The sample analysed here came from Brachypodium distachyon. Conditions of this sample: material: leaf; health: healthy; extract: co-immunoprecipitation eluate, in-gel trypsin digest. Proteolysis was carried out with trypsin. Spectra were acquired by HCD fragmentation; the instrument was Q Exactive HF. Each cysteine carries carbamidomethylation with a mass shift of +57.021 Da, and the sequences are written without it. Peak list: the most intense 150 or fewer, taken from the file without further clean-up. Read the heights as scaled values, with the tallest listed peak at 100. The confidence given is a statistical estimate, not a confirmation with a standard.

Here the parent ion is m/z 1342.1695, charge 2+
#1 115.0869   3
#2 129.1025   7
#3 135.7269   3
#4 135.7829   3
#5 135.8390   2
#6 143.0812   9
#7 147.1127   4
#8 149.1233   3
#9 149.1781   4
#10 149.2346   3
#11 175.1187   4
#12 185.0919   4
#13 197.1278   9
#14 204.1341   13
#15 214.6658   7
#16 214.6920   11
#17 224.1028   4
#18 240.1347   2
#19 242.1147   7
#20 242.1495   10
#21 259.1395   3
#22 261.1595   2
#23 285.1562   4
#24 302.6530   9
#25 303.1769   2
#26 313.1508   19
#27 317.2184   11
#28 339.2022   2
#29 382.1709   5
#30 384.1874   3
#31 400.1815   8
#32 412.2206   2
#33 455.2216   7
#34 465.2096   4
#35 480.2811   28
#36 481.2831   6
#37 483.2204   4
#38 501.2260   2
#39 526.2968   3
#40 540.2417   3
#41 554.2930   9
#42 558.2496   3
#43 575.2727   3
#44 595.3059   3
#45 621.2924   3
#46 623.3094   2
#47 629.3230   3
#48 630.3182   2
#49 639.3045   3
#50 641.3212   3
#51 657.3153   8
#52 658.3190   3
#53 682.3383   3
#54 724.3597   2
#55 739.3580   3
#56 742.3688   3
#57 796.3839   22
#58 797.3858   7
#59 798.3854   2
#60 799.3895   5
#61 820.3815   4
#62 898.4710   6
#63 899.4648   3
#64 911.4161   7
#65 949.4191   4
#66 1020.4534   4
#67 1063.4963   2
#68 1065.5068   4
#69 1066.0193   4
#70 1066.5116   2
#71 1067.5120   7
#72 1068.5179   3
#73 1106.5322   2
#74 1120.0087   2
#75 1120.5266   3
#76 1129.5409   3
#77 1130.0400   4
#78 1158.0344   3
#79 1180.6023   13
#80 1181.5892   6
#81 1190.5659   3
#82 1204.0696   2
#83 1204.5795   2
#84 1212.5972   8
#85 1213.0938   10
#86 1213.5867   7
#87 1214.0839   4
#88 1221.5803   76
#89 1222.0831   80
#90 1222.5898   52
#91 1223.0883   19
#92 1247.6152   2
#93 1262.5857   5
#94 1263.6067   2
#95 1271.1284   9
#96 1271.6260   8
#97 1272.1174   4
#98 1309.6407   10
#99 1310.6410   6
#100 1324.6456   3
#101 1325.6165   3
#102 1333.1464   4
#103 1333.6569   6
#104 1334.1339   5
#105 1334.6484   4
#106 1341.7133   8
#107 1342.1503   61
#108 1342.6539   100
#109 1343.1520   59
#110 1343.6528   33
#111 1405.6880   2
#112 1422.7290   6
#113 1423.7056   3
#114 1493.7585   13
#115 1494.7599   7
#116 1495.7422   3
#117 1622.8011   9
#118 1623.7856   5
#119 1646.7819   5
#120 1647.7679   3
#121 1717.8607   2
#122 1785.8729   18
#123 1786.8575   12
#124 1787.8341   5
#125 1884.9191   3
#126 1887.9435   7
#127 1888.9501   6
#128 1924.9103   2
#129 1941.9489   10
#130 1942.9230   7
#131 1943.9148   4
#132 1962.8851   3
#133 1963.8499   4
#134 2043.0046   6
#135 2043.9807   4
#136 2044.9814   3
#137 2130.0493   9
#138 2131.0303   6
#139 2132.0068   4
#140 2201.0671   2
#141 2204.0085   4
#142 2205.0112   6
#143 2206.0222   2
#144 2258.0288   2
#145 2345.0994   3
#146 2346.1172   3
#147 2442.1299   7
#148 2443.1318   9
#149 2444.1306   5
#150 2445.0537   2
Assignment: AAVPSGASTGVYEALELRDGGSDYLGK 0.99
Molecular formula: C116H183N31O42
Error: +4.0 ppm
Intensity explained: 58%
Stretches of unproven order: none
Peak annotations: y24++ isotope at 1222.0831; y24++ at 1221.5803; y24++ 2nd isotope at 1222.5898; y4 at 480.2811; y8 at 796.3839; int PSGA at 313.1508; y24++ 3rd isotope at 1223.0883; y16 at 1785.8729; y11 at 1180.6023; y2 at 204.1341; y14 at 1493.7585; y3 at 317.2184; y12 at 1309.6407; y18 at 1941.9489; y24-H2O++ isotope at 1213.0938; b3 at 242.1495; b2 at 143.0812; y15 at 1622.8011; y25++ at 1271.1284; y20 at 2130.0493; b7 at 554.2930; y24 isotope at 2443.1318; int VP at 197.1278; y25++ isotope at 1271.6260; y24-H2O++ at 1212.5972; int PSGAS at 400.1815; y10 at 1067.5120; y14 isotope at 1494.7599; b19 at 1887.9435; y8 isotope at 797.3858; y24 at 2442.1299; y1-H2O at 129.1025; y9 at 911.4161; int PSG at 242.1147; y24-H2O++ 2nd isotope at 1213.5867; precursor-H2O++ isotope at 1333.6569; b11 at 898.4710; y19 at 2043.0046; b19 isotope at 1888.9501; y4 isotope at 481.2831; b23 isotope at 2205.0112; y12 isotope at 1310.6410; y13 at 1422.7290; y24 2nd isotope at 2444.1306; b10 at 799.3895; b23 at 2204.0085; precursor-H2O++ at 1333.1464; int PS at 185.0919; y20++ at 1065.5068; int PSG-H2O at 224.1028; y24-H2O++ 3rd isotope at 1214.0839; y1 at 147.1127; y22++ isotope at 1130.0400; y25++ 2nd isotope at 1272.1174; a7 at 526.2968; y23 isotope at 2346.1172; a2 at 115.0869; y5 at 595.3059; y22++ at 1129.5409; y17 at 1884.9191; y7 at 739.3580; y22-H2O++ at 1120.5266; b13 at 1190.5659; y10 isotope at 1068.5179; y23 at 2345.0994; b8 at 641.3212; b9 at 742.3688; y6 at 682.3383; int PSGAST at 501.2260; b8-H2O at 623.3094; y18-NH3 at 1924.9103; y8 2nd isotope at 798.3854; y13-NH3 at 1405.6880; b9-H2O at 724.3597; b4 at 339.2022; y21 at 2201.0671; b23 2nd isotope at 2206.0222